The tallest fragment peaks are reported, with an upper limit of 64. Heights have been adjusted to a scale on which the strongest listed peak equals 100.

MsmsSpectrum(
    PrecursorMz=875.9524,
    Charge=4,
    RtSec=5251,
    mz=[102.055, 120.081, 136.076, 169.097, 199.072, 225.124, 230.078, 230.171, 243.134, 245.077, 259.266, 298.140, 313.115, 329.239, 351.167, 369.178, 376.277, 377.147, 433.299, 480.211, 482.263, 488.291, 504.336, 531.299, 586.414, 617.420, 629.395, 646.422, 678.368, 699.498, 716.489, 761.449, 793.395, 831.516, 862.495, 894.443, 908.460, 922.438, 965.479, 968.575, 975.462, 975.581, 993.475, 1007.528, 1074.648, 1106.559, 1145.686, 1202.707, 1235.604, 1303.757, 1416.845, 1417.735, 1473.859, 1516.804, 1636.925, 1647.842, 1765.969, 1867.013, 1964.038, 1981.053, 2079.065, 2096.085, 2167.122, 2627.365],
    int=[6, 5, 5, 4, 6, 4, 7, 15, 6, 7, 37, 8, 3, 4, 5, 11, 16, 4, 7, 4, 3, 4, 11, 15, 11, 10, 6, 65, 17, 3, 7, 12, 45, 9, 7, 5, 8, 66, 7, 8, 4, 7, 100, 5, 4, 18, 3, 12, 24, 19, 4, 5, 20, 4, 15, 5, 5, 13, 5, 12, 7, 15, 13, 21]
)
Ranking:
* [TMT6plex]-VSDFDEALEVAN[Deamidated]NTEYGLTGAVITN[Deamidated]NRK[TMT6plex] (prob. 0.50)
* [TMT6plex]-VSDFDEALEVANN[Deamidated]TEYGLTGAVITN[Deamidated]NRK[TMT6plex] (prob. 0.30)
* [TMT6plex]-VSDFDEALEVANNTEYGLTGAVITN[Deamidated]NRK[TMT6plex] picked at isotope +1 (prob. 0.15)
Protein: 1-pyrroline-5-carboxylate dehydrogenase 2 (putC, P94391) | Protein positions: 427-454 | Species: Bacillus subtilis | Measured neutral mass: 3499.780 Da
What each peak is for the leading candidate: 102.055 [imm. E], 120.081 [imm. F], 136.076 [imm. Y], 225.124 [internal-LE-H2O], 230.078 [internal-N[Deamidated]N], 230.171 [whole tag], 243.134 [internal-LE], 245.077 [internal-DE], 329.239 [b1], 376.277 [y1], 488.291 [y6++], 531.299 [b3], 629.395 [y3-NH3], 646.422 [y3], 678.368 [b4], 761.449 [y4], 793.395 [b5], 862.495 [y5], 894.443 [a6], 922.438 [b6], 965.479 [a7], 975.462 [b7-H2O], 975.581 [y6], 993.475 [b7], 1074.648 [y7], 1106.559 [b8], 1145.686 [y8], 1202.707 [y9], 1235.604 [b9], 1303.757 [y10], 1416.845 [y11], 1473.859 [y12], 1636.925 [y13], 1765.969 [y14], 1867.013 [y15], 1964.038 [y16-NH3], 1981.053 [y16], 2079.065 [y17-NH3], 2096.085 [y17], 2167.122 [y18]

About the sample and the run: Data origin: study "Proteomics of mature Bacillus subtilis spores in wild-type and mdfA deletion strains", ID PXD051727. The specimen is from Bacillus subtilis PY79. Experimental condition: strain: PY79; material: mature spores; extract: high pH reversed-phase peptide fraction; fraction: 2. The peptides come from proteins digested with trypsin. Mass spectrometer used: Orbitrap Fusion.